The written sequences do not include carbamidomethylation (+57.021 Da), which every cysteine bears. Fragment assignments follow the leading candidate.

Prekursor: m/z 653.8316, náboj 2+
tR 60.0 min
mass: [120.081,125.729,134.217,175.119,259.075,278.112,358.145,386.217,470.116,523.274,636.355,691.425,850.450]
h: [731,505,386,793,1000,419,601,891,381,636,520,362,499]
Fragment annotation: y1 +R at 175.119 | y3 +PN at 386.217 | y4 +H at 523.274 | y5 +L at 636.355 | y7 +DV at 850.450 | b2 +(pyro)-QM(ox) at 259.075 | b3 +V at 358.145
Assignment: (pyro)-QM(ox)VVDVLHPNR [0.99]
Chemical formula: C56H91N17O17S
Calculated monoisotopic mass: 1305.6500 Da
Matched intensity: 64%
Backbone bonds with an ion: 7 of 10
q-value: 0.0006
Protein match: 40S ribosomal protein S24 (KXV57_008860, A0A229XRX3)
Protein positions: 23-33
Observed mass: 1305.649 Da
Residues the ladder does not order: Q1-M2, D5-V6, P9-N10

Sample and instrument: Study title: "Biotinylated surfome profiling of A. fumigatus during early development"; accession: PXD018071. In terms of species, the sample is from Aspergillus fumigatus CEA10. Sample conditions: strain: CEA10; extract: SDS buffer extract. enzyme=trypsin. Instrument | Q Exactive HF.